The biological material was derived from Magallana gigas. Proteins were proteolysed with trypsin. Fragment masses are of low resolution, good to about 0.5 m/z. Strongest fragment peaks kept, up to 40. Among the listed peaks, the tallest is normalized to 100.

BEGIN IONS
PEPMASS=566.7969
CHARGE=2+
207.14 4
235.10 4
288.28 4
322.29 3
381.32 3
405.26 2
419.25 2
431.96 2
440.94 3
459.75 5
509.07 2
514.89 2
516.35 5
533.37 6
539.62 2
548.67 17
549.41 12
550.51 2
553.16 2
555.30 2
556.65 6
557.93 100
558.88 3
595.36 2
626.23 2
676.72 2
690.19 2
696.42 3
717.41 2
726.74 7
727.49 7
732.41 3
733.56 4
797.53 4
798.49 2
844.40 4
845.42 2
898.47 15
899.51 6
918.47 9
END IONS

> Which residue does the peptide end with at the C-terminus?
K = lysine.

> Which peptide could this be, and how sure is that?
SFTTTTLSFK (99%)

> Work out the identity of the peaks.
557.93 → parent-H2O++
898.47 → y8
899.51 → y8 iso1
207.14 → a2
235.10 → b2
797.53 → y7
696.42 → y6
381.32 → y3
419.25 → b4-H2O
798.49 → y7 iso1

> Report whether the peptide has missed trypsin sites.
Zero.

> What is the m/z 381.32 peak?
m/z 381.32 is y3: the last 3 residues (SFK), charge 1+.

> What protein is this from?
Tyrosine-protein kinase ephrin type A/B receptor-like domain-containing protein (CGI_10011252, K1R7Y6), residues 337 to 346.